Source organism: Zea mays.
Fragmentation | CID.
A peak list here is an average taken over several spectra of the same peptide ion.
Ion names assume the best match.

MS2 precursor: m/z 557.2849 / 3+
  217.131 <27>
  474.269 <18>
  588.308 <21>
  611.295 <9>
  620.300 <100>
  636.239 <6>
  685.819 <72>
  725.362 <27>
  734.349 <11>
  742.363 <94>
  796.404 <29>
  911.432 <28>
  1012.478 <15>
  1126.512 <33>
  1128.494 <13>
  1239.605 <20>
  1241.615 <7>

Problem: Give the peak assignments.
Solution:
ion	m/z
y4	474.269
y5 +N	588.308
y6 +H	725.362
y7 +A	796.404
y8 +D	911.432
y9 +T	1012.478
y10 +N	1126.512
y11 +L	1239.605
y11²⁺	620.300
y12²⁺ +M	685.819
y13²⁺ +I	742.363
y11-H2O²⁺	611.295

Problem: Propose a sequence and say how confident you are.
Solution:
#1 SVIMLNTDAHNPMVK	0.99

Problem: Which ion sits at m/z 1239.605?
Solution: What appears at m/z 1239.605 is y11, namely the last 11 residues (LNTDAHNPMVK), charge 1+.

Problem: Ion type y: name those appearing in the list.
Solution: y4, y5, y6, y7, y8, y9, y10, y11, y12 and y13.

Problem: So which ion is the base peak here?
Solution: m/z 620.300 is due to y11²⁺, that is, the last 11 residues (LNTDAHNPMVK), charge 2+.